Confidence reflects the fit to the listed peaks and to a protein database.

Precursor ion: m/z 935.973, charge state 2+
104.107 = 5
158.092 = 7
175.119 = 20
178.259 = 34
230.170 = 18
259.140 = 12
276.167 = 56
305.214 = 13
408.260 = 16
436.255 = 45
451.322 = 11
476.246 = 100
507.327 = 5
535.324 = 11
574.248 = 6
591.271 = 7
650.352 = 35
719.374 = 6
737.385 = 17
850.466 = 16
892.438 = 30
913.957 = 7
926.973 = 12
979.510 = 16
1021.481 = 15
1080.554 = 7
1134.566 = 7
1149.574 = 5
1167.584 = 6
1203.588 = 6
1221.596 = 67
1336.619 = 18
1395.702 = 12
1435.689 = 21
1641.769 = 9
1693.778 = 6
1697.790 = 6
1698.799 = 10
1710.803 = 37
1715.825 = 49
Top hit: [TMTpro]-MVDSLQ[Deamidated]TSLDAETR (confidence 99%)
Mods: a TMTpro tag on the N-terminus and deamidation on Q6; Formula: C71[13C]7H132N18[15N]2O30S; Calculated monoisotopic mass: 1869.9314 Da; Cleavages seen: 12 of 13
Annotated peaks: 158.092 (y1-NH3) | 175.119 (y1) | 259.140 (y2-NH3) | 276.167 (y2) | 305.214 (whole tag) | 408.260 (a1) | 436.255 (b1) | 476.246 (y4) | 507.327 (a2) | 535.324 (b2) | 574.248 (y5-NH3) | 591.271 (y5) | 650.352 (b3) | 719.374 (b4-H2O) | 737.385 (b4) | 850.466 (b5) | 892.438 (y8) | 926.973 (parent-H2O(2+)) | 979.510 (b6) | 1021.481 (y9) | 1080.554 (b7) | 1134.566 (y10) | 1149.574 (b8-H2O) | 1167.584 (b8) | 1203.588 (y11-H2O) | 1221.596 (y11) | 1336.619 (y12) | 1395.702 (b10) | 1435.689 (y13)

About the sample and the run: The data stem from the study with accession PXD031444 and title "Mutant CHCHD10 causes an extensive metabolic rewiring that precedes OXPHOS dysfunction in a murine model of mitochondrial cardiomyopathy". organism=Mus musculus. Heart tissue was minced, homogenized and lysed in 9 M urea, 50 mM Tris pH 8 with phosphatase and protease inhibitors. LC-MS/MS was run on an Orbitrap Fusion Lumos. Experimental condition: material: heart. Proteins were digested with trypsin. Run on Orbitrap Fusion Lumos, fragmented with HCD.